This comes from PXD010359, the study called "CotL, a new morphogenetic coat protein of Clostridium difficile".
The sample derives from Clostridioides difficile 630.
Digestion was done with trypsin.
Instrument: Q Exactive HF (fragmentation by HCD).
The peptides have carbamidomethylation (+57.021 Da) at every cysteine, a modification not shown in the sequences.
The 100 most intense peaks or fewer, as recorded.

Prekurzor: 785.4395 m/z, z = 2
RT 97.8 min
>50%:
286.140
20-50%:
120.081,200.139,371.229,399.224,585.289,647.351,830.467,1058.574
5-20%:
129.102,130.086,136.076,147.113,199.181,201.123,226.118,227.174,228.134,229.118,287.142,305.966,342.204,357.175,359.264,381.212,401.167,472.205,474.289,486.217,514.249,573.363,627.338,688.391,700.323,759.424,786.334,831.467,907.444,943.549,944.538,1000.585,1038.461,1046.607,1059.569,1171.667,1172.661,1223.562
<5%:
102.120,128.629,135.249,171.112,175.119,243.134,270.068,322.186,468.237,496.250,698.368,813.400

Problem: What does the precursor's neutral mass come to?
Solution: 1568.864 Da, which is the difference m/z − 1.00728 multiplied by 2.

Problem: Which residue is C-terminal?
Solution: K (lysine).

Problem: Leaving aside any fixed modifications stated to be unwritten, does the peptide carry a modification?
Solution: No modifications to list.

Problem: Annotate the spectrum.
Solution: y1-18 129.102 | y1-17 130.086 | y1 147.113 | b2 171.112 | internal-LL-28 199.181 | internal-DL-28 201.123 | internal-LL 227.174 | internal-DL 229.118 | b3 286.140 | b3 13C 287.142 | internal-DLL 342.204 | internal-AADV 357.175 | y3 359.264 | a4 371.229 | b4-18 381.212 | b4 399.224 | internal-ADVD 401.167 | y4 474.289 | y5 573.363 | b6 627.338 | y6 688.391 | y7 759.424 | y8 830.467 | y8 13C 831.467 | y9 943.549 | y10 1058.574 | y10 13C 1059.569 | y11 1171.667 | y11 13C 1172.661

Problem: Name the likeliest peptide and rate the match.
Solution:
- IGDLLDIAADVDIVK (99%)

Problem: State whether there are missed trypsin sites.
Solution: None were missed.